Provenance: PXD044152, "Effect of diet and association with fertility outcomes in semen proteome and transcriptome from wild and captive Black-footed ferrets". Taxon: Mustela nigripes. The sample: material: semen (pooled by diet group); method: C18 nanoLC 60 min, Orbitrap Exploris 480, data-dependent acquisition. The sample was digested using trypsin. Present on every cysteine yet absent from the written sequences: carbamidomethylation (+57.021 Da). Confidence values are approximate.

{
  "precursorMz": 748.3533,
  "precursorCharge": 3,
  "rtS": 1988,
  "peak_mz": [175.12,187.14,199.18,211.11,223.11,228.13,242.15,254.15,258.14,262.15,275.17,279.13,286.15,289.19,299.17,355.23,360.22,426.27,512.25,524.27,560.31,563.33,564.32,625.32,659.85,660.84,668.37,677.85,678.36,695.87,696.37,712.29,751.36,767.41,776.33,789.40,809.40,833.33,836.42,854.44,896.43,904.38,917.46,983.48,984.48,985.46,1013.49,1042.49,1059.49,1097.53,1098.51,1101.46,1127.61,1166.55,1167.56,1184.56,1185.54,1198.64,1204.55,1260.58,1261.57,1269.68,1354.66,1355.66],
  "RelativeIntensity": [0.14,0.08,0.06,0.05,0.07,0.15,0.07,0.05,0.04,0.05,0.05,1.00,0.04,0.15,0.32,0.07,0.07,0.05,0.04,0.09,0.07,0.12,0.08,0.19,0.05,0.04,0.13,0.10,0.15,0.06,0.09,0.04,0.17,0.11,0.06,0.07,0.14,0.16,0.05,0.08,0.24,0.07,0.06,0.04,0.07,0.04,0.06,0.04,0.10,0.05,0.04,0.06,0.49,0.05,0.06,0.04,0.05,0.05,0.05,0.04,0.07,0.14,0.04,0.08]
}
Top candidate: ERPELAASEGGSYSMDFLQR [secure]
Modified residues: none
Theoretical neutral mass: 2242.0324 Da
Precursor mass error: +2.5 ppm
Matched intensity: 30%
Cleavages seen: 14 of 19
Neutral mass: 2242.038 Da
Annotation: 175.12 y1 | 563.33 y4 | 678.36 y5 | 809.40 y6 | 896.43 y7 | 1059.49 y8 | 1260.58 y11 | 286.15 b2 | 512.25 b4 | 625.32 b5 | 696.37 b6 | 767.41 b7 | 854.44 b8 | 983.48 b9 | 1097.53 b11 | 1184.56 b12 | 1185.54 y10-H2O | 836.42 b8-H2O | 1166.55 b12-H2O | 668.37 a6 | 1167.56 b12-H2O iso1
Probable co-eluting peptide: VQAAPLQSAVDELR [z=2] - 228.13 b2 | 299.17 b3 | 917.46 y8 | 1127.61 y10 | 1198.64 y11 | 1269.68 y12